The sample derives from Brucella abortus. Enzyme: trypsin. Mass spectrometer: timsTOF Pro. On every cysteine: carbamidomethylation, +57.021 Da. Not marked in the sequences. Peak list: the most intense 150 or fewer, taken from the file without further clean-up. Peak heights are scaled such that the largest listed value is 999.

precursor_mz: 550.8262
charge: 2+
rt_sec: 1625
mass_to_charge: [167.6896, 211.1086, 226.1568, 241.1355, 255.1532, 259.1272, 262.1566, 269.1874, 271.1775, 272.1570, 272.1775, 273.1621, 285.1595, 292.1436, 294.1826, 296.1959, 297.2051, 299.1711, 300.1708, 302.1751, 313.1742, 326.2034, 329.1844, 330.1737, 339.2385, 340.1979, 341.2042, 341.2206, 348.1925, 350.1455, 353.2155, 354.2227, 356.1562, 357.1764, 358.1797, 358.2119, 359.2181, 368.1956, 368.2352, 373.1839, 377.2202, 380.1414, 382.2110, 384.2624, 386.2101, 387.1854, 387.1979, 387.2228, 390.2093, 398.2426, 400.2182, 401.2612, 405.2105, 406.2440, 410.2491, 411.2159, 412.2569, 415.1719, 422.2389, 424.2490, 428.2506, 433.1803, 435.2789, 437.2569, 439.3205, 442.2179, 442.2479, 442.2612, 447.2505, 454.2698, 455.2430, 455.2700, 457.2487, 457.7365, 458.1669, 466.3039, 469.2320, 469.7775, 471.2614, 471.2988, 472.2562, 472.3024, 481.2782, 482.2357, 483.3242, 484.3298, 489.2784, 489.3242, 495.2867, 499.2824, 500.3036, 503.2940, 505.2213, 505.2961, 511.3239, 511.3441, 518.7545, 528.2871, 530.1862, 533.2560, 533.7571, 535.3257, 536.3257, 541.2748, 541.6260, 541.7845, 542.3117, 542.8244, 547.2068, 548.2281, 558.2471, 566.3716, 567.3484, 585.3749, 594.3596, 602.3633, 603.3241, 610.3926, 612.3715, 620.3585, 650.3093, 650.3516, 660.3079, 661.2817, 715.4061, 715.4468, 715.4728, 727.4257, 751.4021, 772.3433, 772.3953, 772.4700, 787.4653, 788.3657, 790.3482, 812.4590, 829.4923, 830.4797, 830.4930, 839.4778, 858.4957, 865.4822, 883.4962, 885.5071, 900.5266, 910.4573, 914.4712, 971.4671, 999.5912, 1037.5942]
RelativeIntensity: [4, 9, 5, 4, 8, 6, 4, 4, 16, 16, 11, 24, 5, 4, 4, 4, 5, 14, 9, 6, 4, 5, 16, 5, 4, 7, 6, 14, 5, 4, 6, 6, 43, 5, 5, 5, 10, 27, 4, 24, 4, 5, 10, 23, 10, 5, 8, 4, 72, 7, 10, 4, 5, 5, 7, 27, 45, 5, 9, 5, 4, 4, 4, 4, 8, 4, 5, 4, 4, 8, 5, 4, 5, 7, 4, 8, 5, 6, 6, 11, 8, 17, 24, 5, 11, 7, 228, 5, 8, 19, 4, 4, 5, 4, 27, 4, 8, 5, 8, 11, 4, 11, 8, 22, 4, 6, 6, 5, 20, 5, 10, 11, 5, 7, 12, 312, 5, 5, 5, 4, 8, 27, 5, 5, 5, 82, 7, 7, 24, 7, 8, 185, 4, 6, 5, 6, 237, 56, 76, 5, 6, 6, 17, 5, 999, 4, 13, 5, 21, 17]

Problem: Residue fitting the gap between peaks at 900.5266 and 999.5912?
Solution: Here the gap is 99.0646, a match for valine (V) with its residue mass of 99.0684.

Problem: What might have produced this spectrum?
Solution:
1. TVAGGLLVQSR (0.99)

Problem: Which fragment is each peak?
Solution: 900.53 = y(9) | 602.36 = y(5) | 829.49 = y(8) | 489.28 = y(4) | 772.47 = y(7) | 715.45 = y(6) | 830.49 = y(8)+i | 390.21 = y(3) | 368.20 = b(5)-H2O | 373.18 = y(3)-NH3 | 481.28 = b(6)-H2O | 999.59 = y(10) | 499.28 = b(6) | 883.50 = y(9)-NH3 | 272.16 = b(3) | 329.18 = b(4) | 299.17 = internal AGGL | 341.22 = internal LVQ | 594.36 = b(7)-H2O | 386.21 = b(5) | 472.26 = y(4)-NH3 | 542.31 = precursor-NH3(2+) | 812.46 = y(8)-NH3 | 471.26 = y(4)-H2O | 406.24 = y(8)-H2O(2+) | 442.25 = y(9)-NH3(2+) | 612.37 = b(7) | 500.30 = y(10)(2+) | 428.25 = internal LVQS
Likely also present: QGYTDIQFK (2+), giving 294.18 = y(2) | 422.24 = y(3) | 535.33 = y(4) | 650.35 = y(5) | 751.40 = y(6)